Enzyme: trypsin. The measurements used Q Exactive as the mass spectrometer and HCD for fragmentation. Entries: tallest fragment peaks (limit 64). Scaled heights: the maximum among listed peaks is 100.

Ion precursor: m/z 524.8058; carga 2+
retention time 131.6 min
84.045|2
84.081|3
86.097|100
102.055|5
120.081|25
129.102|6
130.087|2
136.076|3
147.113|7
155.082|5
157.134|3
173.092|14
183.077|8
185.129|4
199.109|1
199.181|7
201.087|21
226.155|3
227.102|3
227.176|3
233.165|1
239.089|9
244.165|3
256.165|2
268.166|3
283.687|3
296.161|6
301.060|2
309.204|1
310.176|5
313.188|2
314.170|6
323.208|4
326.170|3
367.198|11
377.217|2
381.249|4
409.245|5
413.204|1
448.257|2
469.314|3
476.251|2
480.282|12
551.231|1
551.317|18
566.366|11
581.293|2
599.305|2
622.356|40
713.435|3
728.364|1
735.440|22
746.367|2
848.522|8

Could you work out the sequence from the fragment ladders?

The precursor, m/z 524.8058 with charge state 2+, has neutral mass 1047.597 Da.

With water plus a proton (19.018) as the starting point, the y ladder from the C-terminus reads:
y1 147.113: +128.095 = K
y2 310.176: +163.063 = Y
y3 367.198: +57.022 = G
y4 480.282: +113.084 = L/I
y5 551.317: +71.035 = A
y6 622.356: +71.039 = A
y7 735.440: +113.084 = L/I
y8 848.522: +113.082 = L/I
The gap from the last y ion to the whole peptide (MH+) is 200.08, which corresponds to possibly A + E

Series: b; read from: N-terminus; start: a proton (1.007):
b2 201.087: +200.080 = possibly A + E
b3 314.170: +113.083 = L/I

Sequence with mass gaps: [200.080]LLAALGYK. Leu and Ile weigh the same, so both are written L.

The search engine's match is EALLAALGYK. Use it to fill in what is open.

EA weighs 200.080, for the gap of 200.080.
Peptide mass: 1047.596 Da (calculated).

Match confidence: high
Identified fragments: {"86.097": "immonium L/I", "622.356": "y6+", "735.440": "y7+", "201.087": "b2+", "551.317": "y5+", "173.092": "a2+", "480.282": "y4+", "367.198": "y3+", "183.077": "b2-H2O+", "848.522": "y8+", "199.181": "LL-CO internal", "147.113": "y1+", "296.161": "b3-H2O+", "314.170": "b3+", "129.102": "y1-H2O+", "409.245": "b4-H2O+", "310.176": "y2+", "102.055": "a1+", "185.129": "AL internal", "157.134": "AL-CO internal", "84.081": "immonium K-NH3", "136.076": "immonium Y", "227.176": "LL internal", "130.087": "y1-NH3+", "84.045": "immonium E-H2O", "313.188": "AALG internal", "256.165": "LAA internal"}